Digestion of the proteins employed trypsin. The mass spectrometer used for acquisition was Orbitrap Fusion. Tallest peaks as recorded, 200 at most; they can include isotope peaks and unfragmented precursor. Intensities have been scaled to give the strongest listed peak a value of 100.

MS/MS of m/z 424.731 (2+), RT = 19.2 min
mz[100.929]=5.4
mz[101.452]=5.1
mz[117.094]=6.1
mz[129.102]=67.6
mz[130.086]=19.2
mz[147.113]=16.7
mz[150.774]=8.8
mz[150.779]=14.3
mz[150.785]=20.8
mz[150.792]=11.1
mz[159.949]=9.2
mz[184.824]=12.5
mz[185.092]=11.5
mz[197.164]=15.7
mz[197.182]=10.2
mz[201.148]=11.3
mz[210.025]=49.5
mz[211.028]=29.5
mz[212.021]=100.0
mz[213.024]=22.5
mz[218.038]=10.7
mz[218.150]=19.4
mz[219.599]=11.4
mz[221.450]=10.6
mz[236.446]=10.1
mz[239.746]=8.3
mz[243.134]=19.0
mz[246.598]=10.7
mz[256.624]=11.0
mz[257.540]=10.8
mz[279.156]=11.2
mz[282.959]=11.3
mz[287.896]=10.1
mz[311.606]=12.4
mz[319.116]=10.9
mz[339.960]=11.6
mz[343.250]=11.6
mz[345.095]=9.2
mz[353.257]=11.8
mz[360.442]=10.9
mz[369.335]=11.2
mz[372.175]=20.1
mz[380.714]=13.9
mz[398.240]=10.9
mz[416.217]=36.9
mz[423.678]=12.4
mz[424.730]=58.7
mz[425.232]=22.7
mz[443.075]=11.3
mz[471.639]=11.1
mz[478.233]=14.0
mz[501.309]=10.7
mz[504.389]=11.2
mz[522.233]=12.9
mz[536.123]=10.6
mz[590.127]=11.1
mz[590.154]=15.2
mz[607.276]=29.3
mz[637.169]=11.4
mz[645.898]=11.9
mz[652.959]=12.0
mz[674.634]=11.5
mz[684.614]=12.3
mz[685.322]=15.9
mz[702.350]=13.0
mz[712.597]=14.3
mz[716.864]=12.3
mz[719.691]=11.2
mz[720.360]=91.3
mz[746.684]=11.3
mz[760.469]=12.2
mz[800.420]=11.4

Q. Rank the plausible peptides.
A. KLEEMAK
Est. probability: 0.99

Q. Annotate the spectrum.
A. 147.11 y1, 218.15 y2, 478.23 y4, 607.28 y5, 720.36 y6, 702.35 b6, 129.10 y1-H2O, 130.09 y1-NH3, 685.32 b6-NH3, 416.22 precursor-NH3++, 424.73 precursor++, 372.18 internal LEE, 425.23 precursor++ 13C